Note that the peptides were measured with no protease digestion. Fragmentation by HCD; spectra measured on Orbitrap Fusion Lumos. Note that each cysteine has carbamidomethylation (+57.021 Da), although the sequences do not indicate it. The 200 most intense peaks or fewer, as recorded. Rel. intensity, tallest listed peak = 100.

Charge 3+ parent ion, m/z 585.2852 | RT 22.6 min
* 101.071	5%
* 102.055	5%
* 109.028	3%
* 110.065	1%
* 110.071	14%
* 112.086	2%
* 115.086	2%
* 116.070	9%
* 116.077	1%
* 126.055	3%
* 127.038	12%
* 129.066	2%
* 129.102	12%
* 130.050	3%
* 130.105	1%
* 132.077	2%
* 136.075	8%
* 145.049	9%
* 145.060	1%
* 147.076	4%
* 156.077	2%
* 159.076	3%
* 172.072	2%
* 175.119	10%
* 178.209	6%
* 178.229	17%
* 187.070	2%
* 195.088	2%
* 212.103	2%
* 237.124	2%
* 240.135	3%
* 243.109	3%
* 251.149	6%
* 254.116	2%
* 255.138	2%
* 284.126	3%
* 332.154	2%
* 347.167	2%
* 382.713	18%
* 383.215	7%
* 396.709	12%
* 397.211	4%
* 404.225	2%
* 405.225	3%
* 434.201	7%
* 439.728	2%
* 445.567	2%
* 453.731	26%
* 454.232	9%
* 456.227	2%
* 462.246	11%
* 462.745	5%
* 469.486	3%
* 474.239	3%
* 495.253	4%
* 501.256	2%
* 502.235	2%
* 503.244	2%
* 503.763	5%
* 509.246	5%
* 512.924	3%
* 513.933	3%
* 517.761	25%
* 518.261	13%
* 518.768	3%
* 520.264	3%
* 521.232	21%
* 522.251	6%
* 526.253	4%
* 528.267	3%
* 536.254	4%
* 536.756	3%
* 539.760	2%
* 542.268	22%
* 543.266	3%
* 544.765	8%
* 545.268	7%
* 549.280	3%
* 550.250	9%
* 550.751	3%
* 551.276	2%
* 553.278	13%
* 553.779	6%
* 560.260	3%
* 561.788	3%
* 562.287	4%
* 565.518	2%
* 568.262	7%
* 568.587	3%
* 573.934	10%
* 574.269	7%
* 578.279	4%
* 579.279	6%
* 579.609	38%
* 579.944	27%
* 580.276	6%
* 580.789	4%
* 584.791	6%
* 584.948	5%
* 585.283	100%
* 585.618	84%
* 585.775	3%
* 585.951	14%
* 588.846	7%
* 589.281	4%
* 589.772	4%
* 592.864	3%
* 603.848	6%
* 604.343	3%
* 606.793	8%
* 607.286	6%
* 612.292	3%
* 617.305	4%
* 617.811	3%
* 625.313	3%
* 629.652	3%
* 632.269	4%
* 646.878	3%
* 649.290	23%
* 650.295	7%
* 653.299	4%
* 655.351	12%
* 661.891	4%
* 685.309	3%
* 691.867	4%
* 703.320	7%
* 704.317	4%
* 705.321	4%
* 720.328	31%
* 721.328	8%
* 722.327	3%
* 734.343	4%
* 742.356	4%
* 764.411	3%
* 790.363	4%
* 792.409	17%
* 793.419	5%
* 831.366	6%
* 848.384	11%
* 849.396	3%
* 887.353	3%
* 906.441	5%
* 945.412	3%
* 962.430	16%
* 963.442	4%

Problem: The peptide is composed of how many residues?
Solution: Its length is 16 residues.

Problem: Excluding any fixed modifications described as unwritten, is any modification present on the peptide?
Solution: None.

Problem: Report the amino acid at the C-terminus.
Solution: Arginine, i.e. R.

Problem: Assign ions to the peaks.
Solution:
175.119  y1
347.167  y3
434.201  y4
521.232  y5
649.290  y6
720.328  y7
848.384  y8
962.430  y9
550.250  y10++
606.793  y11++
742.356  y13++
172.072  b2
542.268  b5
655.351  b6
792.409  b7
396.709  b7++
453.731  b8++
517.761  b9++
553.278  b10++
617.305  b11++
790.363  b15++
632.269  y6-NH3
831.366  y8-NH3
945.412  y9-NH3
254.116  b3-NH3
509.246  b9-NH3++
544.765  b10-NH3++
764.411  a7
579.279  precursor-H2O+++
579.609  precursor-NH3+++
585.283  precursor+++
145.060  internal SG
243.109  internal NQ
251.149  internal LH
101.071  Q immonium
110.071  H immonium
112.086  R-NH3 immonium
397.211  b7++ isotope
454.232  b8++ isotope
518.261  b9++ isotope
543.266  b5 isotope
545.268  b10-NH3++ isotope
550.751  y10++ isotope
553.779  b10++ isotope
579.944  precursor-NH3+++ isotope
580.276  precursor-NH3+++ 2nd isotope
585.618  precursor+++ isotope
585.951  precursor+++ 2nd isotope
617.811  b11++ isotope
650.295  y6 isotope
721.328  y7 isotope
722.327  y7 2nd isotope
793.419  b7 isotope
963.442  y9 isotope

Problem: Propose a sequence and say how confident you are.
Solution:
1. NGVRDLHNQAQSSGDR (prob. 0.99)

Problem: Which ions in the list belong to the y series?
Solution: y1, y3, y4, y5, y6, y7, y8, y9, y10, y11 and y13.

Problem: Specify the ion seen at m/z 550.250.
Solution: The signal at m/z 550.250 is annotated y10++: the last 10 residues (HNQAQSSGDR), charge 2+.

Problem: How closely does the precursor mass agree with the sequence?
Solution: The calculated m/z comes out at 585.2823, for an error of +4.9 ppm.

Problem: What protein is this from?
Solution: Non-specific lipid-transfer protein (LOC123398807, A0A8I6Y7R8, Hordeum vulgare), residues 55 to 70; it is shared, with other genes numbering 1.